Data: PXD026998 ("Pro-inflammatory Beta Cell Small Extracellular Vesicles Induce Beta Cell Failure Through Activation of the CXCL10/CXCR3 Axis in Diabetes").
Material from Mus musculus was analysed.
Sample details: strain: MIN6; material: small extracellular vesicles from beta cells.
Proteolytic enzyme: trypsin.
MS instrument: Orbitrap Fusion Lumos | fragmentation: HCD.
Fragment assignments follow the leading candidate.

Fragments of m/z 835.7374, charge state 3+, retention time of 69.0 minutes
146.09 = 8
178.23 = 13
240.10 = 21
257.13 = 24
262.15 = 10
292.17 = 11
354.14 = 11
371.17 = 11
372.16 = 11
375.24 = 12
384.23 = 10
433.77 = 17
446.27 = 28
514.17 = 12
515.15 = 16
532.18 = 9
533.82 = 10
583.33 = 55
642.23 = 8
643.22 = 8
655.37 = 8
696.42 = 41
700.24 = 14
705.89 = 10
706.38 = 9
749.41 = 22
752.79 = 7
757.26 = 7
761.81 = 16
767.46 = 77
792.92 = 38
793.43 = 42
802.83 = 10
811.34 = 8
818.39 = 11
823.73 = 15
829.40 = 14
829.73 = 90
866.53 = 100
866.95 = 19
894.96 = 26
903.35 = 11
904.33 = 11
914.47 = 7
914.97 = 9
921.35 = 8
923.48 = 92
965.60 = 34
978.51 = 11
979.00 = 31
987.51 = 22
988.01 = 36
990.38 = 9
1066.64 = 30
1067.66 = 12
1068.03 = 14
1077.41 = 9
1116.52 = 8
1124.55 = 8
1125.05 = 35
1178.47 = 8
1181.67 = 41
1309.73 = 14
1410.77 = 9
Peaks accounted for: b2-17 240.10, b2 257.13, y2 262.15, y5(2+) 292.17, b3-18 354.14, b3 372.16, y3 375.24, y7(2+) 384.23, y8(2+) 433.77, y4 446.27, b4-18 514.17, b4-17 515.15, b4 532.18, y10(2+) 533.82, y5 583.33, b5-18 642.23, b5-17 643.22, y12(2+) 655.37, y6 696.42, b6-17 700.24, y13(2+) 705.89, y14(2+) 749.41, b7-17 757.26, y7 767.46, y15(2+) 792.92, y15(2+)+i 793.43, p-18(3+) 829.73, y8 866.53, y17(2+) 894.96, b8-18 903.35, b8-17 904.33, y18-18(2+) 914.47, y18-17(2+) 914.97, b8 921.35, y18(2+) 923.48, y9 965.60, y19-18(2+) 978.51, y19-17(2+) 979.00, y19(2+) 987.51, y19(2+)+i 988.01, b9-18 990.38, y10 1066.64, b10-18 1077.41, y21-17(2+) 1116.52, y21(2+) 1125.05, b11-18 1178.47, y11 1181.67, y12 1309.73, y13 1410.77
Shortlist: {"QQN[Deamidated]C[Carbamidomethyl]QGGFSSTQDTVVALHALSR": "90%"}
Chemical formula: C103H165N33O38S; Explained intensity: 87%; Cleavages seen: 19 of 22; Source protein: Alpha-2-macroglobulin (A2M, Q7SIH1); Residues the ladder does not order: G7-F8, S22-R23